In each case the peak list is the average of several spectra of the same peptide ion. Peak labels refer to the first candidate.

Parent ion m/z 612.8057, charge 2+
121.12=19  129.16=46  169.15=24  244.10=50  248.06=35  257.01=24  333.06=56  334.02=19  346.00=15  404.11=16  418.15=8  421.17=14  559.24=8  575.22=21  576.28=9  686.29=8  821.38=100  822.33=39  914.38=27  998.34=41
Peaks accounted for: y2 248.06 | y8 821.38 | b3 333.06 | b4 404.11 | y1-H2O 129.16 | y8 isotope 822.33
Candidate sequences:
1. FANAC[+57.0215]GAITATK | very likely
Chemical formula: C52H85N15O17S; Calculated monoisotopic mass: 1223.5969 Da; Order not fixed by the main ion series: F1-N3, C5-A10, T11-K12

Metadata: The origin of the sample is Zea mays. Ions fragmented via HCD. Fragment tolerance: 0.5 m/z.